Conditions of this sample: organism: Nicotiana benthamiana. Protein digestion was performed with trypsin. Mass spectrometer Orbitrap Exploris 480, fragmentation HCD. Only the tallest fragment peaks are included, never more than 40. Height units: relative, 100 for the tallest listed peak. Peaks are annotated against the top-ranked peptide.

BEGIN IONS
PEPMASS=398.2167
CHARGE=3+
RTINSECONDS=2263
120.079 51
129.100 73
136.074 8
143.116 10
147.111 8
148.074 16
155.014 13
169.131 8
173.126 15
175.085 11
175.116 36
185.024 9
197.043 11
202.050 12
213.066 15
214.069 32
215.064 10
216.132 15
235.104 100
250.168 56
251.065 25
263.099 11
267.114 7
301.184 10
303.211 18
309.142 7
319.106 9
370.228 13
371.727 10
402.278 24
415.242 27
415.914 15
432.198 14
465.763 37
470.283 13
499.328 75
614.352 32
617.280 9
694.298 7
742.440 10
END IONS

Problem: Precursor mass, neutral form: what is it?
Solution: 1191.628 Da [(m/z − 1.00728) × 3].

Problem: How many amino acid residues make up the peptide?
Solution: Peptide length = 10 residues.

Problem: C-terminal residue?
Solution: That is arginine (R).

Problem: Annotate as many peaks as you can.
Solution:
y1 +R: 175.116
y2 +K: 303.211
y3 +V: 402.278
y4 +P: 499.328
y4(2+): 250.168
y5 +D: 614.352
y6 +K: 742.440
y6(2+): 371.727
y7(2+) +S: 415.242
y8(2+) +T: 465.763
b2 +DF: 263.099
b6: 694.298
a2: 235.104
int(SK): 216.132
immonium F: 120.079

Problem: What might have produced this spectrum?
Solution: DFTSKDPVKR, very strong

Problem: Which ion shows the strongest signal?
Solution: The annotation at m/z 235.104 is a2, which stands for the first 2 residues (DF), charge 1+, minus CO.

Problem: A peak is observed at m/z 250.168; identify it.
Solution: Identity of m/z 250.168: y4(2+) - the last 4 residues (PVKR), charge 2+.

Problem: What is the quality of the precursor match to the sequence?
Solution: Compared with the calculated m/z (398.2155), the error amounts to +2.9 ppm.